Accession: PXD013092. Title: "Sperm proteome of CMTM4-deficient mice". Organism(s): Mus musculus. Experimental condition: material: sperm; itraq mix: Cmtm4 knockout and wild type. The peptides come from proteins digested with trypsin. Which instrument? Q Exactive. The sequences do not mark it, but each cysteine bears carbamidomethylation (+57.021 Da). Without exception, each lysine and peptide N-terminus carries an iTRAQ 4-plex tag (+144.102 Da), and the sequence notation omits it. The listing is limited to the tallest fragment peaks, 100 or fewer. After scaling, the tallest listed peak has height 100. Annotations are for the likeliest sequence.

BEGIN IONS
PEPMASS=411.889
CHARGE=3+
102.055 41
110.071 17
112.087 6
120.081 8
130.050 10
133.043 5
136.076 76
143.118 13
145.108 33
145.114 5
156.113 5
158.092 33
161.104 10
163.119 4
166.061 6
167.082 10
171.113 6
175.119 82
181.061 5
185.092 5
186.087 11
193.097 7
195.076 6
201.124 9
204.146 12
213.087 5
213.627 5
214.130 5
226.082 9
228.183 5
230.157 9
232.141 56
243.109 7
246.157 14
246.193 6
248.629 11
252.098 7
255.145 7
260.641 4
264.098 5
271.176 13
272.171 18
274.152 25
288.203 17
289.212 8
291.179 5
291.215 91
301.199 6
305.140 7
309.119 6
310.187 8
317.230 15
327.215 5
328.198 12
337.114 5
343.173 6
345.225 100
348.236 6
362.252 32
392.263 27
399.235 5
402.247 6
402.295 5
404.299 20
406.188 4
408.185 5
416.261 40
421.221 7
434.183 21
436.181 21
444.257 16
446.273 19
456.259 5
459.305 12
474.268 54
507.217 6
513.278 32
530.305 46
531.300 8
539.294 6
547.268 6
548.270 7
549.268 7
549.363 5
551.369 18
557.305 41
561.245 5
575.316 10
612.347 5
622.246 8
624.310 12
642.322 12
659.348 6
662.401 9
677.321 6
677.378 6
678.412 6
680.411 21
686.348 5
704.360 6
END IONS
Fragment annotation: 102.06 Imm-E; 112.09 Imm-R-NH3; 143.12 internal-GL-CO; 145.11 tag ion; 158.09 y1-NH3; 171.11 internal-GL; 175.12 y1; 186.09 internal-NA; 204.15 a1; 232.14 b1; 243.11 internal-NAG; 271.18 y2-NH3; 288.20 y2; 317.23 a2; 327.22 b2-H2O; 328.20 y3-NH3; 345.23 b2; 399.24 y4-NH3; 416.26 y4; 446.27 a3; 456.26 b3-H2O; 474.27 b3; 513.28 y5-NH3; 530.31 y5; 557.31 b4-H2O; 575.32 b4; 642.32 y6-NH3; 659.35 y6; 686.35 b5-H2O; 704.36 b5
Ranking: {"SLETENAGLR": 0.99}
Formula: C48[13C]3H88N15[15N]O19
Calculated mass: 1232.6483 Da
Intensity explained: 49%
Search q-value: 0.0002
Order not fixed by the main ion series: A7-G8